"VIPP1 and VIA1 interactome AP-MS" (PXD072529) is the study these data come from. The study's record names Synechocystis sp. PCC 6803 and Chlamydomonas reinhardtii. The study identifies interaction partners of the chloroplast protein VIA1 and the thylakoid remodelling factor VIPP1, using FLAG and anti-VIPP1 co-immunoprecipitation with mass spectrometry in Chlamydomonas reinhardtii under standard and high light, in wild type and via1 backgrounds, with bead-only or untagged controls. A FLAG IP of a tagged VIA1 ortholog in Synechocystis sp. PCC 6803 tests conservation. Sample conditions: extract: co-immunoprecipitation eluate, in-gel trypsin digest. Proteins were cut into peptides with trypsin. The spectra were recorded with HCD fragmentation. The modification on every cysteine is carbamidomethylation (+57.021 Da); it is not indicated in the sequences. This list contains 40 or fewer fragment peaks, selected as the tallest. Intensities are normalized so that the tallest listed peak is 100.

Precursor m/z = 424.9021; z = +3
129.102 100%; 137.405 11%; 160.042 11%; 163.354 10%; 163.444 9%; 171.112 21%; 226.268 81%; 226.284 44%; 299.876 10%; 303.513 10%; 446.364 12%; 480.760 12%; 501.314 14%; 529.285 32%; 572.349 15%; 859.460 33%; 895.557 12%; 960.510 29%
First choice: SKPTGTEATRPK - high, 90%
Mods: none
Intensity explained: 50%
Cleavages seen: 5 of 11
Measured neutral mass: 1271.684 Da
Marked peaks: y1-H2O (129.102) | y8 (859.460) | y10^2 (529.285) | y9 (960.510) | y5 (572.349) | y4 (501.314) | y9^2 (480.760)